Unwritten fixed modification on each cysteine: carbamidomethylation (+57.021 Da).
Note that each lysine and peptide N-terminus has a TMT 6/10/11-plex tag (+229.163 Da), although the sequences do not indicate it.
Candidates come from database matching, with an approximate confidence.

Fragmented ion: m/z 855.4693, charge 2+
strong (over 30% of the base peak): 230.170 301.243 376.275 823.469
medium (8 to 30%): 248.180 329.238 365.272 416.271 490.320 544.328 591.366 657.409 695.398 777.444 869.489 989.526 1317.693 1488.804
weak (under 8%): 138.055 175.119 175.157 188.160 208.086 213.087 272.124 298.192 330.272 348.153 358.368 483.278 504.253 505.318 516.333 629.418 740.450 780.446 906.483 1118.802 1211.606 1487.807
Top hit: VSQLM[+15.9949]EWTNK
Posterior probability: 0.99
Also possible: none close
Monoisotopic mass: 1708.9224 Da
Error: +1.0 ppm
Cleavages seen: 9 of 9
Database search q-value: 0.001
Source protein: Dolichyl-diphosphooligosaccharide--protein glycosyltransferase subunit MAGT1 (MAGT1, Q9H0U3)
Protein positions: 41-50
Species: Homo sapiens
Assigned peaks: 230.170: intact tag, 301.243: a_1, 329.238: b_1, 376.275: y_1, 416.271: b_2, 490.320: y_2, 516.333: a_3, 544.328: b_3, 591.366: y_3, 629.418: a_4, 657.409: b_4, 740.450: b_5-64, 777.444: y_4, 823.469: p-64^2, 869.489: b_6-64, 906.483: y_5, 989.526: y_6-64, 1317.693: y_9-64

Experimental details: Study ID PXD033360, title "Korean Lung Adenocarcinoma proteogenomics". Species of origin: Homo sapiens. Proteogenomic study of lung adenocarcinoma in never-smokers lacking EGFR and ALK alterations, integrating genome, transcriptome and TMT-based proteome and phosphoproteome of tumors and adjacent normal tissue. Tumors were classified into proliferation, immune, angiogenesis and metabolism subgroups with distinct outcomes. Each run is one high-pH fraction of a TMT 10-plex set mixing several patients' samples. Experimental condition: material: lung tissue; clinical group: never-smoker lung adenocarcinoma without EGFR or ALK alteration; extract: tryptic peptides, high-pH reversed-phase fraction, global proteome; fraction: 11. Enzymatic digestion was performed using trypsin. Data were collected with HCD fragmentation on Q Exactive.